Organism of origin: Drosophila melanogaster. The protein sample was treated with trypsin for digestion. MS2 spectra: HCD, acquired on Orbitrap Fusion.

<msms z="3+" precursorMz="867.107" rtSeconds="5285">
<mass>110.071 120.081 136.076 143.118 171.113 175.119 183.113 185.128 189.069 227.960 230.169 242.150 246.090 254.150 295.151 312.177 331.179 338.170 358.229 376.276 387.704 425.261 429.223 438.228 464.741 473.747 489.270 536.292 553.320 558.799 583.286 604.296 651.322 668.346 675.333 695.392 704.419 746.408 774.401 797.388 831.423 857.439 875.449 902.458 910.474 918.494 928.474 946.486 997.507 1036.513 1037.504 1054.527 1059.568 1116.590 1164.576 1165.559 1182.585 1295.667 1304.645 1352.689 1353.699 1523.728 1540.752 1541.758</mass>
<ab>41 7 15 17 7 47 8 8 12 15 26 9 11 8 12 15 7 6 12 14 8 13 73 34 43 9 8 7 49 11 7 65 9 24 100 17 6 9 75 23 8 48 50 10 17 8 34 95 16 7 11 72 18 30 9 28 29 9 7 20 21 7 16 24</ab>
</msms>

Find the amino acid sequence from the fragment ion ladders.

Precursor: m/z 867.107; charge: 3+; neutral mass: 2598.299 Da.

We read the y series from the C-terminus, starting from water plus a proton (19.018):
y1 175.119: +156.101 = R
y2 312.177: +137.058 = H
y3 425.261: +113.084 = L/I
y4 553.320: +128.059 = Q
y5 668.346: +115.026 = D
y6 797.388: +129.042 = E
y7 910.474: +113.086 = L/I
y8 997.507: +87.033 = S
y9 1054.527: +57.020 = G
y10 1182.585: +128.058 = Q
y11 1295.667: +113.082 = L/I
y12 1352.689: +57.022 = G
y14 1540.752: +188.063 = a gap (could be G + M, or S + T, in either order)
Final y -> MH+: 1058.55 = an open gap

b ions in order from the N-terminus, measured from a proton (1.007):
b1 358.229: +357.222 = Q with the terminal +229.16
b2 489.270: +131.041 = M
b3 604.296: +115.026 = D
b4 675.333: +71.037 = A
b5 774.401: +99.068 = V
b6 875.449: +101.048 = T
b7 946.486: +71.037 = A
b8 1059.568: +113.082 = L/I
b9 1116.590: +57.022 = G
b11 1304.645: +188.055 = a gap (could be G + M, in either order)

Across the two ladders, b 1116.590 to the complement of y 1352.689: 131.03 = M

[TMT6plex]-QMDAVTAIGMGLQGSLEDQLHR is the matched peptide, and its calculated mass is 2598.310 Da. The ladders do not distinguish L from I.

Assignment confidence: very high, 99%
Fragment matches:
- 110.071: imm(H)
- 143.118: AV-CO internal
- 171.113: AV internal
- 175.119: y1
- 185.128: AI internal
- 189.069: GM internal
- 230.169: whole tag
- 242.150: LQ internal
- 246.090: GMG internal
- 295.151: y2-NH3
- 312.177: y2
- 358.229: b1
- 425.261: y3
- 489.270: b2
- 536.292: y4-NH3
- 553.320: y4
- 583.286: y10-NH3++
- 604.296: b3
- 651.322: y5-NH3
- 668.346: y5
- 675.333: b4
- 746.408: a5
- 774.401: b5
- 797.388: y6
- 857.439: b6-H2O
- 875.449: b6
- 910.474: y7
- 918.494: a7
- 928.474: b7-H2O
- 946.486: b7
- 997.507: y8
- 1036.513: y9-H2O
- 1037.504: y9-NH3
- 1054.527: y9
- 1059.568: b8
- 1116.590: b9
- 1164.576: y10-H2O
- 1165.559: y10-NH3
- 1182.585: y10
- 1295.667: y11
- 1304.645: b11
- 1352.689: y12
- 1353.699: y12 isotope
- 1523.728: y14-NH3
- 1540.752: y14
- 1541.758: y14 isotope